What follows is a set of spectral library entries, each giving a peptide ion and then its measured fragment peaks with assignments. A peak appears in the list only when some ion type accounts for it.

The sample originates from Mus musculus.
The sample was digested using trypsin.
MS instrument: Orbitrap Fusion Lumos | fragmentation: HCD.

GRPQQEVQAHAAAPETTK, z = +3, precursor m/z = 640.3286
m/z=110.071 I=52 annotation=Imm-H
m/z=129.102 I=74 annotation=y1-H2O
m/z=130.086 I=22 annotation=y1-NH3
m/z=141.102 I=13 annotation=AP-CO internal
m/z=147.113 I=57 annotation=y1
m/z=169.097 I=12 annotation=AP internal
m/z=214.130 I=16 annotation=b2
m/z=248.161 I=20 annotation=y2
m/z=348.676 I=13 annotation=b6^2
m/z=349.208 I=26 annotation=y3
m/z=463.240 I=44 annotation=y9^2
m/z=497.758 I=23 annotation=b9^2
m/z=566.286 I=55 annotation=b10^2
m/z=569.286 I=19 annotation=y16^3
m/z=575.304 I=46 annotation=y5
m/z=601.805 I=53 annotation=b11^2
m/z=612.321 I=27 annotation=y12^2
m/z=634.328 I=30 annotation=parent-H2O^3
m/z=634.662 I=42 annotation=parent-H2O^3 iso1
m/z=637.323 I=71 annotation=b12^2
m/z=646.338 I=24 annotation=y6
m/z=672.841 I=100 annotation=b13^2
m/z=696.346 I=24 annotation=b6
m/z=717.379 I=55 annotation=y7
m/z=785.890 I=39 annotation=b15^2
m/z=788.420 I=71 annotation=y8
m/z=795.408 I=24 annotation=b7
m/z=827.409 I=18 annotation=b16-H2O^2
m/z=827.906 I=23 annotation=b16-NH3^2
m/z=836.418 I=11 annotation=b16^2
m/z=853.428 I=19 annotation=y16^2
m/z=923.468 I=24 annotation=b8
m/z=925.473 I=28 annotation=y9
m/z=966.515 I=20 annotation=a9
m/z=994.506 I=91 annotation=b9
m/z=1344.686 I=17 annotation=b13
Match probability: 99%

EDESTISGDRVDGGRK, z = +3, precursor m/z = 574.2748
m/z=129.102 I=25 annotation=y1-H2O
m/z=130.086 I=5 annotation=y1-NH3
m/z=147.113 I=7 annotation=y1
m/z=217.082 I=9 annotation=a2
m/z=227.066 I=18 annotation=b2-H2O
m/z=245.077 I=11 annotation=b2
m/z=356.109 I=16 annotation=b3-H2O
m/z=394.230 I=8 annotation=y7^2
m/z=417.257 I=11 annotation=y4
m/z=443.140 I=6 annotation=b4-H2O
m/z=480.254 I=22 annotation=y9^2
m/z=514.766 I=6 annotation=y10-H2O^2
m/z=523.770 I=100 annotation=y10^2
m/z=571.307 I=4 annotation=y11-H2O^2
m/z=580.312 I=48 annotation=y11^2
m/z=621.829 I=5 annotation=y12-H2O^2
m/z=630.836 I=38 annotation=y12^2
m/z=665.345 I=6 annotation=y13-H2O^2
m/z=665.843 I=6 annotation=y13-NH3^2
m/z=674.352 I=46 annotation=y13^2
m/z=729.868 I=7 annotation=y14-H2O^2
m/z=738.872 I=28 annotation=y14^2
m/z=796.388 I=10 annotation=y15^2
Match probability: 99%

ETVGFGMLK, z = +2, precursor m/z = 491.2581
m/z=120.081 I=13 annotation=Imm-F
m/z=129.102 I=12 annotation=y1-H2O
m/z=130.086 I=8 annotation=y1-NH3
m/z=147.113 I=16 annotation=y1
m/z=203.103 I=12 annotation=a2
m/z=213.087 I=19 annotation=b2-H2O
m/z=231.098 I=9 annotation=b2
m/z=260.197 I=20 annotation=y2
m/z=262.119 I=8 annotation=GFG internal
m/z=312.156 I=12 annotation=b3-H2O
m/z=336.138 I=4 annotation=FGM internal
m/z=369.177 I=15 annotation=b4-H2O
m/z=391.238 I=5 annotation=y3
m/z=393.160 I=7 annotation=GFGM internal
m/z=430.245 I=4 annotation=y4-H2O
m/z=448.259 I=38 annotation=y4
m/z=573.268 I=4 annotation=b6-H2O
m/z=595.328 I=18 annotation=y5
m/z=652.349 I=100 annotation=y6
m/z=751.418 I=34 annotation=y7
m/z=852.467 I=4 annotation=y8
Match probability: 99%

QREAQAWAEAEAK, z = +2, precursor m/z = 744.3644
m/z=129.102 I=74 annotation=y1-H2O
m/z=130.086 I=30 annotation=y1-NH3
m/z=147.113 I=57 annotation=y1
m/z=159.092 I=24 annotation=Imm-W
m/z=200.139 I=16 annotation=y2-H2O
m/z=201.087 I=32 annotation=EA internal
m/z=201.123 I=10 annotation=y2-NH3
m/z=218.150 I=100 annotation=y2
m/z=272.124 I=16 annotation=AEA internal
m/z=329.182 I=26 annotation=y3-H2O
m/z=347.192 I=17 annotation=y3
m/z=418.230 I=40 annotation=y4
m/z=435.714 I=20 annotation=b7^2
m/z=471.233 I=28 annotation=b8^2
m/z=535.753 I=32 annotation=b9^2
m/z=547.272 I=16 annotation=y5
m/z=571.274 I=16 annotation=b10^2
m/z=613.305 I=18 annotation=b5
m/z=618.308 I=21 annotation=y6
m/z=656.346 I=13 annotation=a6
m/z=684.342 I=48 annotation=b6
m/z=735.359 I=61 annotation=parent-H2O^2
m/z=735.857 I=82 annotation=parent-NH3^2
m/z=842.424 I=19 annotation=a7
m/z=870.422 I=41 annotation=b7
m/z=875.421 I=11 annotation=y8
m/z=913.464 I=20 annotation=a8
m/z=941.458 I=40 annotation=b8
m/z=1042.510 I=17 annotation=a9
m/z=1053.479 I=10 annotation=b9-NH3
m/z=1070.500 I=68 annotation=b9
m/z=1141.536 I=34 annotation=b10
m/z=1242.583 I=32 annotation=a11
m/z=1252.561 I=11 annotation=b11-H2O
m/z=1253.553 I=18 annotation=b11-NH3
m/z=1270.579 I=80 annotation=b11
m/z=1313.623 I=14 annotation=a12
m/z=1341.619 I=25 annotation=b12
Match probability: 99%

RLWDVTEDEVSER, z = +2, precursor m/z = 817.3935
m/z=112.086 I=9 annotation=Imm-R-NH3
m/z=157.109 I=12 annotation=y1-H2O
m/z=158.092 I=9 annotation=y1-NH3
m/z=175.119 I=58 annotation=y1
m/z=217.082 I=10 annotation=SE internal
m/z=245.076 I=6 annotation=ED internal
m/z=253.165 I=12 annotation=b2-NH3
m/z=270.192 I=8 annotation=b2
m/z=287.135 I=6 annotation=y2-NH3
m/z=304.161 I=6 annotation=y2
m/z=374.166 I=17 annotation=y3-NH3
m/z=391.192 I=6 annotation=y3
m/z=456.272 I=6 annotation=b3
m/z=490.263 I=30 annotation=y4
m/z=554.272 I=25 annotation=b4-NH3
m/z=571.298 I=94 annotation=b4
m/z=601.295 I=7 annotation=y5-H2O
m/z=619.304 I=66 annotation=y5
m/z=670.367 I=11 annotation=b5
m/z=734.331 I=17 annotation=y6
m/z=771.416 I=7 annotation=b6
m/z=808.386 I=18 annotation=parent-H2O^2
m/z=808.883 I=100 annotation=parent-NH3^2
m/z=872.463 I=6 annotation=a7
m/z=900.454 I=13 annotation=b7
m/z=964.423 I=13 annotation=y8
m/z=998.456 I=14 annotation=b8-NH3
m/z=1015.484 I=62 annotation=b8
m/z=1063.490 I=76 annotation=y9
m/z=1116.537 I=7 annotation=a9
m/z=1127.506 I=7 annotation=b9-NH3
m/z=1144.526 I=41 annotation=b9
m/z=1178.518 I=19 annotation=y10
m/z=1215.595 I=8 annotation=a10
m/z=1243.589 I=12 annotation=b10
m/z=1312.619 I=6 annotation=b11-H2O
m/z=1364.591 I=22 annotation=y11
m/z=1431.675 I=10 annotation=a12
m/z=1459.666 I=14 annotation=b12
m/z=1460.667 I=14 annotation=b12 iso1
m/z=1477.679 I=20 annotation=y12
Match probability: 99%